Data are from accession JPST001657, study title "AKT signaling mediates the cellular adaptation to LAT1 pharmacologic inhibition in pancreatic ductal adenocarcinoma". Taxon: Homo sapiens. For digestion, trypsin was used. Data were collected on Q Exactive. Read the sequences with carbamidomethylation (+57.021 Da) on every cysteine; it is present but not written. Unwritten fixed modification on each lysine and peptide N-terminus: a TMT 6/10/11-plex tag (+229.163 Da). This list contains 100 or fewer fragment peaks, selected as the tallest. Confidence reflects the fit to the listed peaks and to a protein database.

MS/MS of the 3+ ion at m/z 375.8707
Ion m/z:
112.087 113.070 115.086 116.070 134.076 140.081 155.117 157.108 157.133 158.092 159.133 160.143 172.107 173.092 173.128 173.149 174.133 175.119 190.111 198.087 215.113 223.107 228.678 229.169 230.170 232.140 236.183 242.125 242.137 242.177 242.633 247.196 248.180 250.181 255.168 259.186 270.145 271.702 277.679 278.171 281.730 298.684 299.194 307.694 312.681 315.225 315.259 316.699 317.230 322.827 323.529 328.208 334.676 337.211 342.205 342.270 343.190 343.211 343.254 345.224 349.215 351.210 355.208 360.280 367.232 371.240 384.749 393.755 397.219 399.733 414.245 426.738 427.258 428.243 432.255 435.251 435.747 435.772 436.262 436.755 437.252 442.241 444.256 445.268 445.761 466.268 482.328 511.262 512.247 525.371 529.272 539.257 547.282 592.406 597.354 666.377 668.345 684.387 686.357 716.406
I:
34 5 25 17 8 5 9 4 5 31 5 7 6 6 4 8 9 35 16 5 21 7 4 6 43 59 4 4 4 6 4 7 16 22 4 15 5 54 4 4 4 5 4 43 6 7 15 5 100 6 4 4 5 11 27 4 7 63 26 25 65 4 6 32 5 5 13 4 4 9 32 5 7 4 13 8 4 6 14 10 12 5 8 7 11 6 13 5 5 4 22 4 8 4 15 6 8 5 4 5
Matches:
1. LRDS[+79.9663]LGR | 0.99
Mods: phosphorylation on S4
Formula: C41[13C]4H82N14[15N]O16P
Precursor error: -0.3 ppm
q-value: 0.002
Source protein: Complex I assembly factor ACAD9, mitochondrial (ACAD9, Q9H845)
Protein positions: 471-477
Precursor neutral mass: 1124.590 Da
Residues the ladder does not order: none
Fragment matches: immonium R-NH3 112.09, y1-H2O 157.11, y1-NH3 158.09, y1 175.12, y2-NH3 215.11, whole tag 230.17, y2 232.14, b2^2 250.18, b3^2 307.69, a1 315.26, b4-H3PO4^2 342.21, y6-H3PO4^2 343.19, prec-H3PO4^3 343.21, b1 343.25, y3 345.22, y4-H3PO4 414.25, b6-H3PO4^2 427.26, b2-NH3 482.33, y5-H3PO4 529.27, b3-NH3 597.35